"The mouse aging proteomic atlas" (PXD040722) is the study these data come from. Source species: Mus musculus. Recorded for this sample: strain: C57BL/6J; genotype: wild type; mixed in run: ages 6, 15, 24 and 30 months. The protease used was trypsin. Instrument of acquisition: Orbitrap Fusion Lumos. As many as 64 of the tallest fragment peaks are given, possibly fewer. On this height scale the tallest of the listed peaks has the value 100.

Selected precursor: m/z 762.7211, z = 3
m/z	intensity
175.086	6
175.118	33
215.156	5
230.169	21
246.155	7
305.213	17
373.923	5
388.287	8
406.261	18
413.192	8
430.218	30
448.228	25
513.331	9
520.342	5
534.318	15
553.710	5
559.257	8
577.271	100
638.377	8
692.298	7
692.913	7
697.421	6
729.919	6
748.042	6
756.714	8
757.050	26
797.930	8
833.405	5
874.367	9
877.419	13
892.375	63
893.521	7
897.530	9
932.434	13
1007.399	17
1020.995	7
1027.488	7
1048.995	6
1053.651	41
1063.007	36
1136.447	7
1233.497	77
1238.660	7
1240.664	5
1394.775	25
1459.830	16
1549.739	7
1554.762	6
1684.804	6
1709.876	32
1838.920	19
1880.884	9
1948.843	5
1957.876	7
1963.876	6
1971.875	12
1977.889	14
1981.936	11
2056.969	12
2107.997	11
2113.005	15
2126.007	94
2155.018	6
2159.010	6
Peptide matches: {"[TMTpro]-TQSK[TMTpro]PEDEADEW[Oxidation]AR": "90%"}
Elemental formula: C85[13C]14H154N22[15N]4O35 | Cleavages seen: 12 of 13 | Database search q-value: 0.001 | Source protein: LIM domain-binding protein 3 (Ldb3, Q9JKS4) | Measured neutral mass: 2285.141 Da
Annotated peaks: 175.118 (y1+), 246.155 (y2+), 305.213 (tag ion), 406.261 (b1+), 430.218 (y3-H2O+), 448.228 (y3+), 520.342 (SK[TMTpro] internal), 534.318 (b2+), 559.257 (y4-H2O+), 577.271 (y4+), 692.298 (y5+), 756.714 (parent-H2O+++), 757.050 (parent-NH3+++), 797.930 (b9++), 833.405 (y11++), 874.367 (y7-H2O+), 892.375 (y7+), 932.434 (y13-NH3++), 1007.399 (y8+), 1020.995 (b12++), 1053.651 (b4+), 1136.447 (y9+), 1233.497 (y10+), 1394.775 (b7+), 1709.876 (b10+), 1838.920 (b11+), 1880.884 (y13+)